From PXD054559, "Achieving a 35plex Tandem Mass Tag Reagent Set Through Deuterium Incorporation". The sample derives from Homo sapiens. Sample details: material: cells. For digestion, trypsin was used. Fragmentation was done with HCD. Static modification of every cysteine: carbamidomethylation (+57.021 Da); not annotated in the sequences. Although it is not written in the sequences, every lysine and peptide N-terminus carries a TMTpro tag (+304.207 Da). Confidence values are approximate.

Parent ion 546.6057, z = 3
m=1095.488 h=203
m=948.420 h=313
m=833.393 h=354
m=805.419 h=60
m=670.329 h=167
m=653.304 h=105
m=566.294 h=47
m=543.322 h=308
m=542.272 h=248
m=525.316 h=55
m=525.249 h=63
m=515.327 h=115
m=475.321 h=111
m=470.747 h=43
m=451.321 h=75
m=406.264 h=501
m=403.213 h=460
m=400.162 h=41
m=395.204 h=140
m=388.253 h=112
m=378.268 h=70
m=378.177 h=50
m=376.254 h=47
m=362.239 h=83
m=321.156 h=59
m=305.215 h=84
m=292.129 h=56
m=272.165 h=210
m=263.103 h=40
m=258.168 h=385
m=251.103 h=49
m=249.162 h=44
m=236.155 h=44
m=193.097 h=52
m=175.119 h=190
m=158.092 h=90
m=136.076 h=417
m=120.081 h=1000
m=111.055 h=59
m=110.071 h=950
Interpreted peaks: [(175.119, "y1 +R"), (395.204, "y3 +GY"), (542.272, "y4 +F"), (670.329, "y5 +Q"), (833.393, "y6 +Y"), (948.420, "y7 +D"), (1095.488, "y8 +F"), (406.264, "b1 +T"), (543.322, "b2 +H"), (272.165, "b2^2+"), (805.419, "b4 +FD"), (403.213, "b4^2+"), (158.092, "y1-NH3"), (321.156, "y2-NH3"), (378.177, "y3-NH3"), (525.249, "y4-NH3"), (653.304, "y5-NH3"), (525.316, "b2-H2O"), (378.268, "a1"), (515.327, "a2"), (263.103, "int. FD"), (292.129, "int. YQ"), (400.162, "int. HFD"), (110.071, "imm H"), (120.081, "imm F"), (136.076, "imm Y"), (305.215, "whole tag")]
Rank 1: THFDYQFGYR, probability 0.99
Mods: only the fixed ones; Molecular formula: C71[13C]7H105N17[15N]2O20; Calculated monoisotopic mass: 1636.7959 Da; Error: -0.4 ppm; Matched intensity: 85%; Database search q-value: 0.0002; Measured neutral mass: 1636.795 Da; Order taken from the database: G8-Y9